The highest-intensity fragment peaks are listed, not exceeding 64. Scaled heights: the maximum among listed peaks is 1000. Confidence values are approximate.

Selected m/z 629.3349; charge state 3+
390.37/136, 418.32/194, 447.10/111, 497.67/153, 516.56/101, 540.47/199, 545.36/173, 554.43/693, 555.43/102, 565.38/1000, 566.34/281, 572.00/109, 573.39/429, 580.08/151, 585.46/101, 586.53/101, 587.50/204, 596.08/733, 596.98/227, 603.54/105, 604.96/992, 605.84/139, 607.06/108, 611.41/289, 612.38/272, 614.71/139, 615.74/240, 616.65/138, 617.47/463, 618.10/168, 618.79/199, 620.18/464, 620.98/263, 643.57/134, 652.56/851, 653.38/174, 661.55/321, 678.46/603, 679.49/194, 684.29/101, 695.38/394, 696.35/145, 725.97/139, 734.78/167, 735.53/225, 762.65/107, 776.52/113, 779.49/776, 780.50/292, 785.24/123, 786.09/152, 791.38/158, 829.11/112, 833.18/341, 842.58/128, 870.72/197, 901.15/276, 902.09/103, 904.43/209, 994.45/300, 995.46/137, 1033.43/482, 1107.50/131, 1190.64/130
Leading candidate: DTDHILPSDITLFTLGK, almost certain, 99%
Elemental formula: C85H136N20O28
Calculated monoisotopic mass: 1884.9833 Da
Cleavages seen: 7 of 16
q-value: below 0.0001
Stretches of unproven order: D1-L6, P7-D9, T14-G16
Assigned peaks:
- y4+, 418.32
- y5+, 565.38
- y6+, 678.46
- y7+, 779.49
- y7++, 390.37
- y8++, 447.10
- b6+, 695.38
- b9+, 994.45
- b9++, 497.67
- b10+, 1107.50
- b10++, 554.43
- b11++, 604.96
- b12++, 661.55
- b16++, 870.72
- b10-H2O++, 545.36
- b11-H2O+, 1190.64
- b13-H2O++, 725.97
- b14-H2O++, 776.52
- b15-H2O++, 833.18
- y11++ or b11-H2O++, 596.08
- b12-H2O++ or y12++, 652.56
- y5+ M+1, 566.34
- y6+ M+1, 679.49
- b6+ M+1, 696.35
- y7+ M+1, 780.50
- b9+ M+1, 995.46

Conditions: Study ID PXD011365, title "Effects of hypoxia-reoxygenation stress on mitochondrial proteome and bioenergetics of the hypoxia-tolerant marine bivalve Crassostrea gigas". The biological material was derived from Magallana gigas. Recorded for this sample: material: gill mitochondria; extract: phosphoprotein-enriched mitochondrial proteins. The proteins were cleaved with trypsin. Low-resolution MS/MS; allow 0.5 m/z on fragment masses.